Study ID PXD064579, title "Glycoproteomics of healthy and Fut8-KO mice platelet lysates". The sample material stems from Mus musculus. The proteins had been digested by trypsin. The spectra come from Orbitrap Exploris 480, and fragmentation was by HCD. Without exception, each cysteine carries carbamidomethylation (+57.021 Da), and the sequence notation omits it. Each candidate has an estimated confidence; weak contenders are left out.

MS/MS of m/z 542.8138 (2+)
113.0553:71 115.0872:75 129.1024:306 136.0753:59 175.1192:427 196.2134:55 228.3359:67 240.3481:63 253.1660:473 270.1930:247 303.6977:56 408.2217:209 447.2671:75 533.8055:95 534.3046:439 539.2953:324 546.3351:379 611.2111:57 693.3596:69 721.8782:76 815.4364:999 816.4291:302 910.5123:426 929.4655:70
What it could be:
#1 LRPGDVSGKR (0.80)
Observed mass: 1083.613 Da
Peak identities:
  175.1192 y1
  253.1660 b2-NH3
  270.1930 b2
  408.2217 y8(2+)
  447.2671 y4
  533.8055 p-H2O(2+)
  534.3046 p-NH3(2+)
  539.2953 b5
  546.3351 y5
  815.4364 y8
  910.5123 b9